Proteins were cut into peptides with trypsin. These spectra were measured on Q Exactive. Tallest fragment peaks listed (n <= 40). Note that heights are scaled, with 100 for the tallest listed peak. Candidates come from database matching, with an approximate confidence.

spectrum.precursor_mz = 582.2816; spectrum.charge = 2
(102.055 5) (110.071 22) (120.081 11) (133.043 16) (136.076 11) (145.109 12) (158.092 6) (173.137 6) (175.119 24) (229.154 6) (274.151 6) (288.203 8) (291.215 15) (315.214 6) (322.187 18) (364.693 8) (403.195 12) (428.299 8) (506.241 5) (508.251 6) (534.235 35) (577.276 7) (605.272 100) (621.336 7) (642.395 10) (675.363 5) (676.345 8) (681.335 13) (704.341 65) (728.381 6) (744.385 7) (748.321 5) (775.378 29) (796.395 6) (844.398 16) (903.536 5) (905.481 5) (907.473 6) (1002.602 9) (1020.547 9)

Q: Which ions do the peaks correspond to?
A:
  229.154 y2
  274.151 b1
  403.195 b2
  534.235 b3
  605.272 b4
  704.341 b5
  775.378 b6
  506.241 a3
  577.276 a4
  676.345 a5
  102.055 Imm-E
  133.043 Imm-C(cam)
  145.109 tag ion

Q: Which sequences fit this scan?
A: (itraq4)-EEMAVAC(cam)LP (confident, 99%)

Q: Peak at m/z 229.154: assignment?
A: The peak at m/z 229.154 belongs to y2, i.e. the last 2 residues (LP), charge 1+.

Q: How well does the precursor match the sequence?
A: The expected m/z is 582.2815, making the error +0.2 ppm.

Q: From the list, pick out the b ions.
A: b1, b2, b3, b4, b5 and b6.

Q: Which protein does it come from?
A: Insulin-like peptide INSL6 (Insl6, Q9QY05), residues 179 to 187.